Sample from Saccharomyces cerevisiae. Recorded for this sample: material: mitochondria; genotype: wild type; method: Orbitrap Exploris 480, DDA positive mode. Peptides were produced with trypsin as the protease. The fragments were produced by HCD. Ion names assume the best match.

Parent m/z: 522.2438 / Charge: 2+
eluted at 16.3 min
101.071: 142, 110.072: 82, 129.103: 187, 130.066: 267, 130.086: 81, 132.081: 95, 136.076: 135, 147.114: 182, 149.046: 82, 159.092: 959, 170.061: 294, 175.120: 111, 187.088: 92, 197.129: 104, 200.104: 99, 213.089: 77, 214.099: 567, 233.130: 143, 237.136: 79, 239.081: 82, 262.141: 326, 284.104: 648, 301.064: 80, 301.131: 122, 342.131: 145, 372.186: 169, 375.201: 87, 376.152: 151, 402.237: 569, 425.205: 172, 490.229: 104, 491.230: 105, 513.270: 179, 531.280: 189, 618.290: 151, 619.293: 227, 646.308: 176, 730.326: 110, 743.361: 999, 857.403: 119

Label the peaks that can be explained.
- y1+, 147.11
- y4+, 402.24
- y5+, 531.28
- y6+, 646.31
- y7+, 743.36
- y7++, 372.19
- y8+, 857.40
- b2+, 301.13
- y1-H2O+, 129.10
- y1-NH3+, 130.09
- y5-H2O+, 513.27
- b2-NH3+, 284.10
- int(PD), 213.09
- int(PDE), 342.13
- immonium W, 159.09

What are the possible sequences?
WNPDEPSAK (high, 99%)

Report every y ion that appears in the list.
y1, y4, y5, y6, y7 and y8.

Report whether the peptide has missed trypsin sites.
Missed cleavages: none.

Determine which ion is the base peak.
It is y7+ at m/z 743.361: the last 7 residues (PDEPSAK), charge 1+.

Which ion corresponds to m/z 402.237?
Ion: y4+. m/z: 402.237. Corresponds to the last 4 residues (PSAK), charge 1+.